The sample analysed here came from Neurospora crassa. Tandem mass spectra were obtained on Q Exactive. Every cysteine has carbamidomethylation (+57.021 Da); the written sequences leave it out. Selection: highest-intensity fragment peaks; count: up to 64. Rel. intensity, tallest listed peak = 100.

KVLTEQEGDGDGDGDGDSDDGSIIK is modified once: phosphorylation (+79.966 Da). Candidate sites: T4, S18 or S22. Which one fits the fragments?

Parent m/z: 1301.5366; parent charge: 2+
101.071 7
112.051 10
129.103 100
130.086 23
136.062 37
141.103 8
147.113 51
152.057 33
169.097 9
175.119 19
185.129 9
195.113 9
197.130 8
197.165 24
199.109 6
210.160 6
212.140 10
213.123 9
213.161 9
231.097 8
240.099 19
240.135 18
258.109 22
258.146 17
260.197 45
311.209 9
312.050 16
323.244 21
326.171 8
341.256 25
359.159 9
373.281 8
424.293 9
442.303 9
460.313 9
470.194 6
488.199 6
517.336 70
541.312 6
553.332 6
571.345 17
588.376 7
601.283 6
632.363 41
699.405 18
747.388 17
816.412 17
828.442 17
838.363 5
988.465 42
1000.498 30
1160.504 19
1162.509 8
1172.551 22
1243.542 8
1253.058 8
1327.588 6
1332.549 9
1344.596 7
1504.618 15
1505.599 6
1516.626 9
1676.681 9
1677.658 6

Localized to S18: KVLTEQEGDGDGDGDGDS[+79.9663]DDGSIIK. The ion evidence from y5 at 517.336, y6 at 632.363 and y7 at 747.388 matches a modified S18 and not a modification on S22. On the basis of b6 at 699.405, b9 at 1000.498 and b11 at 1172.551, the site that fits is S18, not T4.

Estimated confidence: high
Assigned peaks:
101.071  imm(Q)
129.103  y1-H2O
130.086  y1-NH3
147.113  y1
210.160  b2-H2O
213.161  internal-VL
231.097  internal-TE
240.099  internal-EQ-H2O
240.135  internal-GSI-H2O
258.109  internal-EQ
258.146  internal-GSI
260.197  y2
323.244  b3-H2O
341.256  b3
359.159  internal-TEQ
373.281  y3
424.293  b4-H2O
442.303  b4
460.313  y4
488.199  internal-TEQE
517.336  y5
553.332  b5-H2O
571.345  b5
632.363  y6
699.405  b6
747.388  y7
816.412  y8-H3PO4
828.442  b7
988.465  y10-H3PO4
1000.498  b9
1160.504  y12-H3PO4
1172.551  b11
1332.549  y14-H3PO4
1344.596  b13
1504.618  y16-H3PO4
1505.599  y16-H3PO4 isotope